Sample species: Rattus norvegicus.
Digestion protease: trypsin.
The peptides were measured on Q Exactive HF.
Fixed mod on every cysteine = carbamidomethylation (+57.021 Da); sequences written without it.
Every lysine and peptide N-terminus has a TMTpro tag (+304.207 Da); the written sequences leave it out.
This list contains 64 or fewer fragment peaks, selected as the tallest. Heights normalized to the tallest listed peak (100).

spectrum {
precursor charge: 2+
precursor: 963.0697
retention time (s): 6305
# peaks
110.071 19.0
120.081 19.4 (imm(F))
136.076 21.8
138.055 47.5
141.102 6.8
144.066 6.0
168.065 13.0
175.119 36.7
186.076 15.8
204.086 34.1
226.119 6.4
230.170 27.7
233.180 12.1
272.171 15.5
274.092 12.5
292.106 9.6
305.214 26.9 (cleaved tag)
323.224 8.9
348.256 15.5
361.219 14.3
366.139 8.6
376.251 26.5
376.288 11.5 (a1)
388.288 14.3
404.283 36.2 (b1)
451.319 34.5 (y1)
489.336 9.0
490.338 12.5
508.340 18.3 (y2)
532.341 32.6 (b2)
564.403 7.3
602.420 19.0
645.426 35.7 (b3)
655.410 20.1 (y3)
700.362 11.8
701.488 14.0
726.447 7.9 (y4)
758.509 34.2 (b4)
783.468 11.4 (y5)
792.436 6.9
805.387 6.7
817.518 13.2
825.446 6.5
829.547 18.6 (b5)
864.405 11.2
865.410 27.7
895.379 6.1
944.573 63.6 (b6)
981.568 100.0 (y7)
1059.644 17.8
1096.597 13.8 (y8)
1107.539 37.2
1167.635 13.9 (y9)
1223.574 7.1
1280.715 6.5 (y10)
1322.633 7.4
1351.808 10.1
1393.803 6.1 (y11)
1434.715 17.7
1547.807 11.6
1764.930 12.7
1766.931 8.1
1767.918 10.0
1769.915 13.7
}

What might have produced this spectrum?
- VQLLADPTGAFGK, almost certain, 99%

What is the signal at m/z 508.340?
Peak at m/z 508.340, assigned y2: the last 2 residues (GK), charge 1+.

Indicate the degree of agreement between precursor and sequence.
The error is -1.6 ppm relative to the theoretical m/z of 963.0712.

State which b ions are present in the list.
b1, b2, b3, b4, b5 and b6.